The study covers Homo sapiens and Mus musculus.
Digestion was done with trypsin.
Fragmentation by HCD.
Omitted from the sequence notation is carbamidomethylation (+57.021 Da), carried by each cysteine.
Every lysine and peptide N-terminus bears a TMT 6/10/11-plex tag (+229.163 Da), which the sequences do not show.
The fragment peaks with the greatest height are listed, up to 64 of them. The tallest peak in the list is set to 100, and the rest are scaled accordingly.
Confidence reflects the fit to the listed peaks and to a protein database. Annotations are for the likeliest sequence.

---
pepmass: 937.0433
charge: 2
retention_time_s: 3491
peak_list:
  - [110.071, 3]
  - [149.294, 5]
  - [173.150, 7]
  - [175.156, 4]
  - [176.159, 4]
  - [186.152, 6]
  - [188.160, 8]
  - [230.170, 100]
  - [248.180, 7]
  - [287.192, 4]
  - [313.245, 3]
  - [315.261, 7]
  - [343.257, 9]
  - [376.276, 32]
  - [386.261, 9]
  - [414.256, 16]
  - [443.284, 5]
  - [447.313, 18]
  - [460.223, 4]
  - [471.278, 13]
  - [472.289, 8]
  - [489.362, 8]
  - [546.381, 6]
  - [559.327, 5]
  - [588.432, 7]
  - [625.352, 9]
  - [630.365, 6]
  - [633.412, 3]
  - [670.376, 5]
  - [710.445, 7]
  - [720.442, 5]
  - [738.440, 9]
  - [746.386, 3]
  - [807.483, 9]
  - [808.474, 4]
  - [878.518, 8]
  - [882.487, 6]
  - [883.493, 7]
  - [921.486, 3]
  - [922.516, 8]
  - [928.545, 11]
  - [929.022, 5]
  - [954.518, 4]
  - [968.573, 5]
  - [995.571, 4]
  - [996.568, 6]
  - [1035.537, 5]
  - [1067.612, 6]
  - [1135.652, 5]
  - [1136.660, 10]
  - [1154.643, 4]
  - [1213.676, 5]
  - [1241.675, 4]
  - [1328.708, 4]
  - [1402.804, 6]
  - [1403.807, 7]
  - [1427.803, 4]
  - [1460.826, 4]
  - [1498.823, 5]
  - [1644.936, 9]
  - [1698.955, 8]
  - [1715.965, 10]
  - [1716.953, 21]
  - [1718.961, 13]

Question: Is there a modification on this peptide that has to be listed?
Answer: No, nothing to report.

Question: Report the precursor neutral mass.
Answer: 1872.072 Da, the result of (m/z minus 1.00728) times 2.

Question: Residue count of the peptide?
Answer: Number of residues: 16.

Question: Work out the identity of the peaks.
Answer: {"y1": 376.276, "y2": 447.313, "y3": 546.381, "y4": 633.412, "y5": 720.442, "y6": 807.483, "y7": 878.518, "y10": 1135.652, "y13": 1402.804, "b2": 414.256, "b3": 471.278, "b5": 625.352, "b6": 738.440, "b8": 882.487, "b9": 995.571, "y10-18(2+)": 559.327, "a2": 386.261, "a3": 443.284, "a6": 710.445, "cleaved tag": 230.170, "y13 13C": 1403.807}

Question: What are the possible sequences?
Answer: {"PSGPGLGSLASSSVAK": "almost certain"}

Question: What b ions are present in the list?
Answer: b2, b3, b5, b6, b8 and b9.

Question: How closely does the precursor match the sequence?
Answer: The calculated m/z comes out at 937.0434, for an error of -0.1 ppm.